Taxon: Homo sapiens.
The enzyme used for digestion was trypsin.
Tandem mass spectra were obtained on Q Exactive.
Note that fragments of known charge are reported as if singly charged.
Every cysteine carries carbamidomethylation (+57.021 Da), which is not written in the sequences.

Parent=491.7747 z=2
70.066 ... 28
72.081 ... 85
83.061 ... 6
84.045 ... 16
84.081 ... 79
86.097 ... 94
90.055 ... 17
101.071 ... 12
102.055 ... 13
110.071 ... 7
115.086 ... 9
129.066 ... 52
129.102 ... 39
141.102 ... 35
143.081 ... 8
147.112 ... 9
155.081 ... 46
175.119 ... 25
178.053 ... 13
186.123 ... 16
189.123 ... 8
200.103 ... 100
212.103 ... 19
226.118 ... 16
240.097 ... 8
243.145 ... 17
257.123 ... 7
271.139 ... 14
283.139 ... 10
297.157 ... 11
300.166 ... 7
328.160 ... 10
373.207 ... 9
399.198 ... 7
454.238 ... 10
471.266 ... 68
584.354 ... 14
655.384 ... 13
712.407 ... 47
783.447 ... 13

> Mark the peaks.
y1 +R at 175.12, y4 +PAQ at 471.27, y5 +L at 584.35, y6 +A at 655.38, y7 +G at 712.41, y8 +A at 783.45, b2 +AG at 129.07, b3 +A at 200.10, b4 +A at 271.14, b5 +G at 328.16, b6 +A at 399.20, y4-NH3 at 454.24, a2 at 101.07, a4 at 243.15, a5 at 300.17, int. AA-CO at 115.09, int. AA at 143.08, int. GAAG at 257.12, int. PAQ at 297.16, immonium P at 70.07, immonium Q-NH3 at 84.05, immonium L/I at 86.10

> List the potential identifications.
* AGAAGALPAQR: 99%

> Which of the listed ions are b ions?
b2, b3, b4, b5 and b6.

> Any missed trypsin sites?
No missed sites.

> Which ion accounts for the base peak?
At m/z 200.103: b3, corresponding to the first 3 residues (AGA), charge 1+.